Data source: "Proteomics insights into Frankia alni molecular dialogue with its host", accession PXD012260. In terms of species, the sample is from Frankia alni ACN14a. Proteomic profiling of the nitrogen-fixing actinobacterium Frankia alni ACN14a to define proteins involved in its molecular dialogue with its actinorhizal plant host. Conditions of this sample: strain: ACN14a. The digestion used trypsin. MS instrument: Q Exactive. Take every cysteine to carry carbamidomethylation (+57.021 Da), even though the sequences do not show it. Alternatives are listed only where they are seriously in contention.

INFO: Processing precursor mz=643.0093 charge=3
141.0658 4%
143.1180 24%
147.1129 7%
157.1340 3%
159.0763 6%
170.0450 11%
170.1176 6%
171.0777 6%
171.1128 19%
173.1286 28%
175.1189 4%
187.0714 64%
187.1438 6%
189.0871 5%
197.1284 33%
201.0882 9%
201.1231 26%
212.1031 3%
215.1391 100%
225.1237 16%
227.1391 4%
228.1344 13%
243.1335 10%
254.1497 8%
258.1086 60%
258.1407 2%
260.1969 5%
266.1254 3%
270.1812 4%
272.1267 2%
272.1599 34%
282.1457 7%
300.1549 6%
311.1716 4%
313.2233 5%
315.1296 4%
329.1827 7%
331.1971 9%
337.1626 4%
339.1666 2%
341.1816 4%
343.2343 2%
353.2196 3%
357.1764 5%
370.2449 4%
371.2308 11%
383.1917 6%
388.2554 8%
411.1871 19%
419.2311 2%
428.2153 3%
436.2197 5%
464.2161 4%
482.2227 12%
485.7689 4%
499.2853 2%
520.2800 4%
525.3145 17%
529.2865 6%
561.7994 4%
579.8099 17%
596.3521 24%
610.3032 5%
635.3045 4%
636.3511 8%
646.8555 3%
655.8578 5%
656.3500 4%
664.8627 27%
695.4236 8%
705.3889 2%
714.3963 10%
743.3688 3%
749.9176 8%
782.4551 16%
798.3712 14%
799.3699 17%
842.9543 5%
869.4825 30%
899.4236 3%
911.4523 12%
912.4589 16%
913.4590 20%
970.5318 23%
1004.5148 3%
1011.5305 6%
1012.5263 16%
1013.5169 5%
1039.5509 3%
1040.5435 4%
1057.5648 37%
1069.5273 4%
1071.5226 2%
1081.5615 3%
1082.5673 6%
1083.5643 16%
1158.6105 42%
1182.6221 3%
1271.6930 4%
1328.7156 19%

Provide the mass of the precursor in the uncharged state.
The value is 1926.006 Da, the product of (m/z − 1.00728) and 3.

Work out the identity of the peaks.
  215.1391 a2
  187.0714 internal GE
  258.1086 internal GEA
  1158.6105 y11
  1057.5648 y10
  272.1599 a3
  869.4825 y8
  664.8627 y13^2
  143.1180 internal IG-CO
  596.3521 y5
  970.5318 y9
  171.1128 internal IG
  411.1871 b4-H2O
  1328.7156 y13
  579.8099 y11^2
  525.3145 y4
  782.4551 y7
  225.1237 b2-H2O
  228.1344 internal AVG
  482.2227 b5-H2O
  371.2308 y3-NH3
  714.3963 y14^2
  243.1335 b2
  201.0882 internal EA
  695.4236 y6
  388.2554 y3
  636.3511 y12^2
  749.9176 y15^2
  282.1457 b3-H2O
  147.1129 y1
  529.2865 y10^2
  159.0763 internal GE-CO
  300.1549 b3
  171.0777 internal TS-H2O
  842.9543 y17^2
  260.1969 y2
  655.8578 y13-H2O^2
  357.1764 internal GEAV
  189.0871 internal TS
  520.2800 y10-H2O^2
  656.3500 y13-NH3^2
  370.2449 y3-H2O
  1271.6930 y12
  337.1626 internal AHQ
  485.7689 y9^2
  270.1812 internal VGL
  1039.5509 y10-H2O
  266.1254 internal HQ
  705.3889 y14-H2O^2

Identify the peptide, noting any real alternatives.
EIGEAVGLTSTSSVAHQLK - 99%

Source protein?
LexA repressor (lexA, Q0RDY1), residues 56 to 74.

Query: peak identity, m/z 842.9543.
At m/z 842.9543: y17^2, corresponding to the last 17 residues (GEAVGLTSTSSVAHQLK), charge 2+.